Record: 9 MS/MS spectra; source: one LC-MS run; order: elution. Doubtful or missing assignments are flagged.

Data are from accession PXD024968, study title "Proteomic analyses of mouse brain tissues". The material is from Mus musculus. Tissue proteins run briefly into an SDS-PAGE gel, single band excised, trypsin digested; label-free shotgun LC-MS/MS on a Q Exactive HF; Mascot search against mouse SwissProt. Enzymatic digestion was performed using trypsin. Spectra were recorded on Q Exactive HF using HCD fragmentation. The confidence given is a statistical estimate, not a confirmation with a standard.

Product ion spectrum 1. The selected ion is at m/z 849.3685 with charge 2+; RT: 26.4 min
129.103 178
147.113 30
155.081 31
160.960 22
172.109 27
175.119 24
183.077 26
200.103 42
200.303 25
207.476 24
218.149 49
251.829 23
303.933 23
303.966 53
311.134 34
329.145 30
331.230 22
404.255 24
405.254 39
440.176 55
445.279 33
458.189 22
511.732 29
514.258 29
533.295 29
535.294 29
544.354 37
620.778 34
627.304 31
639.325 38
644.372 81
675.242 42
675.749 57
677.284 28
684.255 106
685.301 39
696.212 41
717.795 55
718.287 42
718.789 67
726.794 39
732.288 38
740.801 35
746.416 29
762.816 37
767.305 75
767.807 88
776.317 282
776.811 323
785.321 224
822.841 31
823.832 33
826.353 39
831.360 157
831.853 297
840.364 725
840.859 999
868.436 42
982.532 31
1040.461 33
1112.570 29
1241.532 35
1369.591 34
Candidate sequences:
1) QAEEAEEQSNVNLAK, carrying a calcium ion in place of two protons (+37.947 Da) at an undetermined site, probability 0.75
Peak assignments: 129.103 = y1-H2O+; 147.113 = y1+; 172.109 = a2+; 183.077 = b2-NH3+; 200.103 = b2+; 218.149 = y2+; 311.134 = b3-H2O+; 329.145 = b3+; 331.230 = y3+; 440.176 = b4-H2O+; 445.279 = y4+; 458.189 = b4+; 511.732 = y9-H2O++; 544.354 = y5+; 620.778 = y11++; 685.301 = y12++; 840.364 = parent-H2O++; 840.859 = parent-NH3++; 1040.461 = y9+; 1369.591 = y12+

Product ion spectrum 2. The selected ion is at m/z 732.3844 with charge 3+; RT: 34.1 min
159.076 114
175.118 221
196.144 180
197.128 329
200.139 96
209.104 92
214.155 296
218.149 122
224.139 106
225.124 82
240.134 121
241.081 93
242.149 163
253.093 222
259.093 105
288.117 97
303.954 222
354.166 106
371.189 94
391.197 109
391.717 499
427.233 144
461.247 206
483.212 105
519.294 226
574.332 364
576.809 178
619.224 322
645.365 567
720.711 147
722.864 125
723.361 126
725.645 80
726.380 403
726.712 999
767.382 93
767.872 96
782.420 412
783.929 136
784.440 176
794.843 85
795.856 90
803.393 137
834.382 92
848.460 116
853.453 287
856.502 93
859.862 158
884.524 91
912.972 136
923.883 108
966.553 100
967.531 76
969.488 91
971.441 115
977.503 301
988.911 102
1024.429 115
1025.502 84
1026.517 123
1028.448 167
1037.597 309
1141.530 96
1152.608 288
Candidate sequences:
1) QLEEESKAKN(+0.98)ALAHALQSAR, probability 0.99
Peak assignments: 159.076 = internal SA; 175.118 = y1+; 200.139 = internal KA; 209.104 = internal AH; 214.155 = a2+; 224.139 = b2-H2O+; 225.124 = b2-NH3+; 241.081 = internal EE-H2O; 242.149 = b2+; 259.093 = internal EE; 354.166 = b3-NH3+; 371.189 = b3+; 391.717 = y7++; 427.233 = y8++; 461.247 = y4+; 483.212 = b4-NH3+; 519.294 = y10++; 574.332 = y5+; 576.809 = y11++; 645.365 = y6+; 726.380 = parent-H2O+++; 726.712 = parent-NH3+++; 767.382 = b14-NH3++; 782.420 = y7+; 783.929 = y15++; 848.460 = y16++; 853.453 = y8+; 912.972 = y17++; 966.553 = y9+; 977.503 = y18++; 1026.517 = b9-NH3+; 1037.597 = y10+; 1141.530 = b10-NH3+; 1152.608 = y11+

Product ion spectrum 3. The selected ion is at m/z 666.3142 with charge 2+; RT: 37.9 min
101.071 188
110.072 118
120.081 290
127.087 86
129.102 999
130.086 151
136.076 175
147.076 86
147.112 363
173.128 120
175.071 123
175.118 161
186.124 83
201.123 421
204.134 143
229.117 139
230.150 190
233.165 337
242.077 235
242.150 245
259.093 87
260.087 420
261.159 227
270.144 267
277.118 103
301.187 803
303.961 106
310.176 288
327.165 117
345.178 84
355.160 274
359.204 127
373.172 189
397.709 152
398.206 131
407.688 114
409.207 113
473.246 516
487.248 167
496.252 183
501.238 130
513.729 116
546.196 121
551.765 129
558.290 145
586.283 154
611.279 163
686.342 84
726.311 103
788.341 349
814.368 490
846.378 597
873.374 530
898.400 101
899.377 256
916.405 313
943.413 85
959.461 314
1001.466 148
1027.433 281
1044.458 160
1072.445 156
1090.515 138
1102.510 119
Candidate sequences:
1) DITKFDDGTYR selected as M+1, probability 0.90
Peak assignments: 120.081 = imm F; 136.076 = imm Y; 175.118 = y1+; 201.123 = a2+; 229.117 = b2+; 496.252 = y4+; 501.238 = y8++; 551.765 = y9++; 611.279 = y5+; 726.311 = y6+; 873.374 = y7+; 1001.466 = y8+; 1102.510 = y9+
Looks chimeric with: DGSLIC(+57.02)QAGEPGK, charge 2, m/z 666.32; its peaks: 147.112 = y1+; 204.134 = y2+; 260.087 = b3+; 301.187 = y3+; 373.172 = b4+; 487.248 = y5+; 558.290 = y6+; 686.342 = y7+; 846.378 = y8+; 959.461 = y9+

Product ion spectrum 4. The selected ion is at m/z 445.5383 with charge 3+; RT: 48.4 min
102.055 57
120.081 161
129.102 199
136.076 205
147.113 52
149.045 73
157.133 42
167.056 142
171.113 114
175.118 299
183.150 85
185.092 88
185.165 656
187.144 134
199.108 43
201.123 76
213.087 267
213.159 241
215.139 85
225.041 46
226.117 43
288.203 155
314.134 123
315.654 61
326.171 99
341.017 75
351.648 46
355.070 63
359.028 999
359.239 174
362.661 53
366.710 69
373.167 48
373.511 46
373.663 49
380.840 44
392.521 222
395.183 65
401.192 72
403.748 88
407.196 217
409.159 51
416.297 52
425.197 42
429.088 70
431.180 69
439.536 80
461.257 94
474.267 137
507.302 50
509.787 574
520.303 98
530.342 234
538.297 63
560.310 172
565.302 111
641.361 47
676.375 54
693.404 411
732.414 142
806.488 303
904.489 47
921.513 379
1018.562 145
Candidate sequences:
1) DTQLHLDDALR + a calcium ion in place of two protons (+37.947 Da) (site open), probability 0.40
Peak assignments: 175.118 = y1+; 288.203 = y2+; 359.239 = y3+; 373.663 = b6++; 431.180 = b7++; 439.536 = parent-H2O+++; 474.267 = y4+

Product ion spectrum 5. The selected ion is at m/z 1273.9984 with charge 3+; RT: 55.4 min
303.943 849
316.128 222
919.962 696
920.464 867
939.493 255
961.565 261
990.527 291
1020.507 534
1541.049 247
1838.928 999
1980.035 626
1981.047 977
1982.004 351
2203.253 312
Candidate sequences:
1) ATAAAAAAAAAASVASASSSSTAGSPTVLTKKAVVEISTSER, probability 0.35
Peak assignments: 920.464 = y8+

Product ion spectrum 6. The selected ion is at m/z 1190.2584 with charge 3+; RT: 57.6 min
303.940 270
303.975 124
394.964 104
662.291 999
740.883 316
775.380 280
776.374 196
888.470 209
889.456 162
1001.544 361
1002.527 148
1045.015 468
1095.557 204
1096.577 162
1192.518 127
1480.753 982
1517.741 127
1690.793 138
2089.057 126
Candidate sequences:
1) KAMKDGVHDIPEDAQLETAENSSVIIIPEC(+57.02)TR selected as M+2, probability 0.60
Peak assignments: 662.291 = y5+; 775.380 = y6+; 888.470 = y7+; 1001.544 = y8+; 1095.557 = b10+; 1517.741 = y13+

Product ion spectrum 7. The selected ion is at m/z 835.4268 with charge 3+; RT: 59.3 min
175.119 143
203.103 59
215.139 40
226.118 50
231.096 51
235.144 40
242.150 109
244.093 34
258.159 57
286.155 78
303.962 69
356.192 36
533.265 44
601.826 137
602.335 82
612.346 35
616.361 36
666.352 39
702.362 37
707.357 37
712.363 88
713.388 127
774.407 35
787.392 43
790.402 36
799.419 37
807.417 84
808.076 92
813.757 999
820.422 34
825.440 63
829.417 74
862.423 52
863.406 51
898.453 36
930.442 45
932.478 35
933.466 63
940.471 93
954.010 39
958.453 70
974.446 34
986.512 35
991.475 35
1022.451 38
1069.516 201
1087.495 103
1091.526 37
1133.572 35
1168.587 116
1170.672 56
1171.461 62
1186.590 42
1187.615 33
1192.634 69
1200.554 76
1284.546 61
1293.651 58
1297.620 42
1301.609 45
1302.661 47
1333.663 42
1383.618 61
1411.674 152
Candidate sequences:
1) RANLM(+15.99)QAEIEELRASLEQTER selected as M+1, probability 0.90
Peak assignments: 175.119 = y1+; 533.265 = y4+; 601.826 = y10++; 666.352 = y11++; 813.757 = parent-CH4SO+++; 829.417 = parent-NH3+++; 862.423 = y7+; 930.442 = b8+; 933.466 = y8+; 1301.609 = b11+

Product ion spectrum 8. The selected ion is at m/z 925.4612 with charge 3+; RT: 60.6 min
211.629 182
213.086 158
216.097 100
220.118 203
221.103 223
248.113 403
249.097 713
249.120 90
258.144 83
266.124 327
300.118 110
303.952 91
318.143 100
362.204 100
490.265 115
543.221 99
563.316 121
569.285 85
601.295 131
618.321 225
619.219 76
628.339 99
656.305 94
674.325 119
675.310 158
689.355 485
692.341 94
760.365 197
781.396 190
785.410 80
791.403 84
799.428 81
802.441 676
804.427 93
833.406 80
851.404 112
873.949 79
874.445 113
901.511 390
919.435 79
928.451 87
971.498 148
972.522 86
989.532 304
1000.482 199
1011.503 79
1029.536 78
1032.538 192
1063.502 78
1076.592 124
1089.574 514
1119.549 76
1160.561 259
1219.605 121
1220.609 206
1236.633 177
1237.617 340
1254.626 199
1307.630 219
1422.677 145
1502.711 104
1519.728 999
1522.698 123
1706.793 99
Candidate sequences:
1) QHPDTIKFTSVPDSMGMVLAQQNTK selected as M+1, probability 0.99
Peak assignments: 213.086 = internal PD; 216.097 = internal NT; 248.113 = b2-H2O+; 249.097 = b2-NH3+; 266.124 = b2+; 300.118 = internal PDS; 362.204 = y3+; 490.265 = y4+; 569.285 = b10-H2O++; 601.295 = y5-NH3+; 618.321 = y5+; 619.219 = internal PDSMGM; 674.325 = b6-H2O+; 675.310 = b6-NH3+; 689.355 = y6+; 692.341 = b6+; 760.365 = y14++; 785.410 = y7-NH3+; 802.441 = y7+; 901.511 = y8+; 1032.538 = y9+; 1089.574 = y10+; 1220.609 = y11+; 1236.633 = b11-H2O+; 1237.617 = b11-NH3+; 1307.630 = y12+; 1422.677 = y13+; 1502.711 = y14-NH3+; 1519.728 = y14+

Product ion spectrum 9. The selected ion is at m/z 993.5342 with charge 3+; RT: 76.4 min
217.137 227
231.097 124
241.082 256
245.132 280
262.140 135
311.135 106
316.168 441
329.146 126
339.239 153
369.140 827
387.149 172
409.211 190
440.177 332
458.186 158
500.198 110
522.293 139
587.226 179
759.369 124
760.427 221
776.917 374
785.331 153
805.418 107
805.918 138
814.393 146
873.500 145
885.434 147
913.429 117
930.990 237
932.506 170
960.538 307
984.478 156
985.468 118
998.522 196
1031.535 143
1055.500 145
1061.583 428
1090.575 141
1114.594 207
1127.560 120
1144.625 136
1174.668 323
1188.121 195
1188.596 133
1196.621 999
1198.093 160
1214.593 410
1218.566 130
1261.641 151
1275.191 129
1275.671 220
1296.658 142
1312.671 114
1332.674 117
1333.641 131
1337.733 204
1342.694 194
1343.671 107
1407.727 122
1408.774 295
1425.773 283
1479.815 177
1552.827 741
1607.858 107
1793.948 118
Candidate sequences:
1) LMALSNEIKNPTIPLKSELAYEIFDK selected as M+1, probability 0.85
Peak assignments: 217.137 = a2+; 245.132 = b2+; 262.140 = y2+; 316.168 = b3+; 339.239 = internal PLK; 409.211 = y3+; 522.293 = y4+; 759.369 = b7+; 776.917 = y13++; 814.393 = y6+; 873.500 = b16-H2O++; 885.434 = y7+; 932.506 = y16++; 998.522 = y8+; 1114.594 = b10+; 1127.560 = y9+; 1214.593 = y10+; 1275.191 = y22++; 1342.694 = y11+; 1407.727 = b25-NH3++; 1425.773 = b13+; 1552.827 = y13+